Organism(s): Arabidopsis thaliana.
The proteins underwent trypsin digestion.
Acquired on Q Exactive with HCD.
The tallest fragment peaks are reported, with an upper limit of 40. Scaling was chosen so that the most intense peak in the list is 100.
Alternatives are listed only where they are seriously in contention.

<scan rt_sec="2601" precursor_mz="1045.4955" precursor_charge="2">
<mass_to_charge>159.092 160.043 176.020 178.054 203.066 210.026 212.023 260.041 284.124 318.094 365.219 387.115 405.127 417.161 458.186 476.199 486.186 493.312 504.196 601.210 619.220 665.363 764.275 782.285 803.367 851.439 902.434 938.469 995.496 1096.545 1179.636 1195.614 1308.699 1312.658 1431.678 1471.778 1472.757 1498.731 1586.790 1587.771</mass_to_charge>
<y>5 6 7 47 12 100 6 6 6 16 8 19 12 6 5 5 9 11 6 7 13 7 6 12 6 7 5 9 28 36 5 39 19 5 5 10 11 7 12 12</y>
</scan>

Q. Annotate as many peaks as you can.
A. {"y3": 365.219, "y4": 493.312, "y6": 665.363, "y7": 851.439, "y8": 938.469, "y9": 995.496, "y10": 1096.545, "y11": 1195.614, "y12": 1308.699, "y14": 1586.790, "b2": 203.066, "b3": 318.094, "b4": 405.127, "b5": 504.196, "b6": 619.220, "b7": 782.285, "b4-H2O": 387.115, "b5-H2O": 486.186, "b6-H2O": 601.210, "b7-H2O": 764.275, "a5": 476.199, "internal DDSV": 417.161, "imm. W": 159.092}

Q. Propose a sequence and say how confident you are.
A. {"SDDSVDYIVTGSWGDKAFK": "90%"}